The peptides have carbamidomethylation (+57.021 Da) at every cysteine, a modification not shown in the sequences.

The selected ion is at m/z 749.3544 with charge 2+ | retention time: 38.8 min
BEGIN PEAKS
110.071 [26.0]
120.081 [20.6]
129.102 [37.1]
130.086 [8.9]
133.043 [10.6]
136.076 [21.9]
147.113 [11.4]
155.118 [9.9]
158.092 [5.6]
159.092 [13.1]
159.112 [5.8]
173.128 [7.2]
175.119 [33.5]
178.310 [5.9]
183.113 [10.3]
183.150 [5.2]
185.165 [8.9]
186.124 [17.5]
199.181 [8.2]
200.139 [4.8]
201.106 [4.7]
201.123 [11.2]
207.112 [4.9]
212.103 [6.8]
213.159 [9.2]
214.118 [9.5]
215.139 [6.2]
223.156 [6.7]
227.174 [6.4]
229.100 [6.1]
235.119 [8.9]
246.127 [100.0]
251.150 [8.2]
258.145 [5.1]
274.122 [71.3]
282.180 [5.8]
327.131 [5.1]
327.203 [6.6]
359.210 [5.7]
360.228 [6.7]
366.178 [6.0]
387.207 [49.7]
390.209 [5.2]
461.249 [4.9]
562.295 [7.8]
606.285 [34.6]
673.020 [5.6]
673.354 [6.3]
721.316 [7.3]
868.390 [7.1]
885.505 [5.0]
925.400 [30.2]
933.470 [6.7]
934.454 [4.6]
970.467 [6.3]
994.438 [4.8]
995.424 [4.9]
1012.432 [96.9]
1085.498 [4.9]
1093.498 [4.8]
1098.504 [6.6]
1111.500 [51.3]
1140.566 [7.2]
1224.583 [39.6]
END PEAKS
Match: CLLVSGFDSQSER 0.99
Modifications: only the fixed ones | Monoisotopic mass: 1496.6929 Da | Mass error: +0.9 ppm | Explained intensity: 61% | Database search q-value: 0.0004 | Precursor neutral mass: 1496.694 Da | Order not shown by the fragments: C1-L2, G6-F7, S9-E12
Ion assignments:
m/z 120.08: immonium F
m/z 133.04: a1
m/z 158.09: y1-NH3
m/z 175.12: y1
m/z 185.17: int. LV-CO
m/z 199.18: int. LL-CO
m/z 213.16: int. LV
m/z 227.17: int. LL
m/z 246.13: a2
m/z 274.12: b2
m/z 359.21: a3
m/z 387.21: b3
m/z 606.29: y5
m/z 721.32: y6
m/z 925.40: y8
m/z 1012.43: y9
m/z 1093.50: y10-H2O
m/z 1111.50: y10
m/z 1224.58: y11

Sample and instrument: The sample was taken from Homo sapiens. Conditions of this sample: strain: HEK293T; material: cells; genotype: overexpression of Flag-tagged Amuc_2172; treatment: bait: Flag-Amuc_2172; extract: anti-Flag immunoprecipitation. Protease for the digest: trypsin. Mass spectrometer: Orbitrap Fusion Lumos. Fragmentation method: HCD.